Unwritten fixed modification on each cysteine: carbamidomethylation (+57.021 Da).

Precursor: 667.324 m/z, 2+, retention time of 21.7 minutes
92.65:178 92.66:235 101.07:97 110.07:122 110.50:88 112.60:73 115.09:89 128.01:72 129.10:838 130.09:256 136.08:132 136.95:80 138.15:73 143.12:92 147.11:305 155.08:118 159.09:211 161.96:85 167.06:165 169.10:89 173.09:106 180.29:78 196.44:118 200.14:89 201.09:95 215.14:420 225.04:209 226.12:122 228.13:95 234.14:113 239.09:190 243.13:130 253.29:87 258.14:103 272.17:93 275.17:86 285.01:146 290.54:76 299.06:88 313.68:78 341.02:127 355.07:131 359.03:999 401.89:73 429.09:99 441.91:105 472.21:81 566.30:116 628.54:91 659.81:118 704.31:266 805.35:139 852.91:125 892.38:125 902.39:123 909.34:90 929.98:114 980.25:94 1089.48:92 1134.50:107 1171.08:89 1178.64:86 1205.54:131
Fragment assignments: 147.11: y1, 1134.50: y10, 1205.54: y11, 200.14: b2, 902.39: b9, 129.10: y1-H2O, 130.09: y1-NH3, 159.09: Imm-W
Proposed peptide: KAEGENGSEWVK (confidence 90%)
Elemental formula: C57H88N16O21 | Intensity explained: 22% | Bonds covered: 4 of 11 | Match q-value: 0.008 | Protein: IQ motif containing GTPase activating protein 1 (IQGAP1, A0A671W2W0) | Position in protein: 769-780

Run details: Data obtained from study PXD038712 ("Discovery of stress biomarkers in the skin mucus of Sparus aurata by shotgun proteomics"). organism=Sparus aurata. Sample details: material: skin mucus; treatment: hypoxia. For digestion, trypsin was used. The instrument was Q Exactive.